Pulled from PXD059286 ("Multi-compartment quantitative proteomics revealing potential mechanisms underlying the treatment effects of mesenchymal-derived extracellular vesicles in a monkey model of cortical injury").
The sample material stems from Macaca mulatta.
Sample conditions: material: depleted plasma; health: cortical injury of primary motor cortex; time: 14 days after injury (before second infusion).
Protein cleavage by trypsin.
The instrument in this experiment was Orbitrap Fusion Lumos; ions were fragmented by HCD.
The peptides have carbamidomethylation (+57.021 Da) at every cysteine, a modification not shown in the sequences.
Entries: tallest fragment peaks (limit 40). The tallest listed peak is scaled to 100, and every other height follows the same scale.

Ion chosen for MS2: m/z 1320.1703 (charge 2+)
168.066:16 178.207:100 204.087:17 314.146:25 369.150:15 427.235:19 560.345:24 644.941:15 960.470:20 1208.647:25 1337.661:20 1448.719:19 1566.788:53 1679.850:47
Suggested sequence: AQNLYQELLTQEGQTSFQGLKDK - very likely
Molecular formula: C115H183N31O40; Calculated monoisotopic mass: 2638.3239 Da; Matched intensity: 61%; Bond coverage: 7 of 22; Precursor neutral mass: 2638.326 Da
Ions assigned:
m/z 560.345: y5
m/z 1208.647: y11
m/z 1337.661: y12
m/z 1566.788: y14
m/z 1679.850: y15
m/z 314.146: b3
m/z 427.235: b4
m/z 960.470: b8
m/z 1448.719: y13-NH3